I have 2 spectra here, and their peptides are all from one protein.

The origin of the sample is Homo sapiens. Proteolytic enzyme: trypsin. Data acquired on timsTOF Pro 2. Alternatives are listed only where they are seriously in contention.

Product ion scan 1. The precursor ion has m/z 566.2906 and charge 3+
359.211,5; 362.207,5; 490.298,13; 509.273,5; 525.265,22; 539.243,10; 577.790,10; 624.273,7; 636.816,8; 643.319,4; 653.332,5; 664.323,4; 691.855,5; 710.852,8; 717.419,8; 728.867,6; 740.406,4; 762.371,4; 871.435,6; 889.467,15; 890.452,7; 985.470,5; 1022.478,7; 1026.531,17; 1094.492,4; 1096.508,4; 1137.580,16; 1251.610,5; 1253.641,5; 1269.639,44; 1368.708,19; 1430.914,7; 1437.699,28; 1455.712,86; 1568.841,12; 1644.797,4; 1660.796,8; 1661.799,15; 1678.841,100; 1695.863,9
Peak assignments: 362.21 is y3 | 490.30 is y4 | 717.42 is y6 | 359.21 is y6++ | 889.47 is y8 | 1026.53 is y9 | 577.79 is y10++ | 1269.64 is y11 | 1368.71 is y12 | 1455.71 is y13 | 1094.49 is b10 | 1137.58 is y10-NH3 | 1251.61 is y11-H2O | 1437.70 is y13-H2O | 525.27 is b5-H2O | 653.33 is b6-H2O | 539.24 is b10-NH3++
Sequence: QISVDQHGDNLKNTK [0.99]

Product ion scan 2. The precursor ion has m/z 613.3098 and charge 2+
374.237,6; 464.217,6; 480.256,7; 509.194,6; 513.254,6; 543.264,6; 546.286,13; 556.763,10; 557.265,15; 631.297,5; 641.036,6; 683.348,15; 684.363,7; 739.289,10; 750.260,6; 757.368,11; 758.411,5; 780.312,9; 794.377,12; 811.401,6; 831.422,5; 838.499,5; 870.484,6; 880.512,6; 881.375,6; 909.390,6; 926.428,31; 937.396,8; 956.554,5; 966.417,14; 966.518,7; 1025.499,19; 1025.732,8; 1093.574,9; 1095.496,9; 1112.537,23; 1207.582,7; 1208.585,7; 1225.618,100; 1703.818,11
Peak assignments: 374.24 is y3 | 546.29 is y5 | 683.35 is y6 | 811.40 is y7 | 926.43 is y8 | 1025.50 is y9 | 513.25 is y9++ | 1112.54 is y10 | 556.76 is y10++ | 966.42 is b9 | 794.38 is y7-NH3 | 909.39 is y8-NH3 | 1095.50 is y10-NH3 | 1225.62 is p
Sequence: ISVDQHGDNLK [0.99]

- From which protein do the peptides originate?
  Keratin, type II cytoskeletal 4 (KRT4, P19013).

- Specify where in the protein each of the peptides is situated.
  QISVDQHGDNLKNTK (338-352), ISVDQHGDNLK (339-349).

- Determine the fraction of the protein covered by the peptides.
  Sequence coverage: 15/520 residues, 3%.